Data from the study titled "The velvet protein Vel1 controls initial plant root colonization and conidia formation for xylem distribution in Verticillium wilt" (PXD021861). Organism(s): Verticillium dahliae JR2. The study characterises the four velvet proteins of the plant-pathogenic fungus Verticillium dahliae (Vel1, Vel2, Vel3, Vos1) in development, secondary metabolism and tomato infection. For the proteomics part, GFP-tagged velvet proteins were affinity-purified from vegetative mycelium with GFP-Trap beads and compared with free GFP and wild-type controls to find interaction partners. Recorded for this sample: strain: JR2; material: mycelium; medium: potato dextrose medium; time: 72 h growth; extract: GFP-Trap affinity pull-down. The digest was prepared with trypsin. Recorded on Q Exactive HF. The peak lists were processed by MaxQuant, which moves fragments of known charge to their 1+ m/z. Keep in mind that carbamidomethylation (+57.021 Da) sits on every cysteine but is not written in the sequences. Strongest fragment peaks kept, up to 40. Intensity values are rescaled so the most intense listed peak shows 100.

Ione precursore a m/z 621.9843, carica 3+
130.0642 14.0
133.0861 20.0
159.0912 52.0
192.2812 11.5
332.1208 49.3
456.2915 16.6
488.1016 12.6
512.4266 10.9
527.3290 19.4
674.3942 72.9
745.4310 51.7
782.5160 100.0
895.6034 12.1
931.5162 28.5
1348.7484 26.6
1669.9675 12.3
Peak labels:
y4: 456.29
y5 +A: 527.33
y6 +F: 674.39
y7 +A: 745.43
y8 +W: 931.52
immonium W: 159.09
Top hit: TTVGSDIVCWAFAPIAR (90%)
Modified residues: only the fixed ones
Monoisotopic mass: 1862.9349 Da
Bond coverage: 5 of 16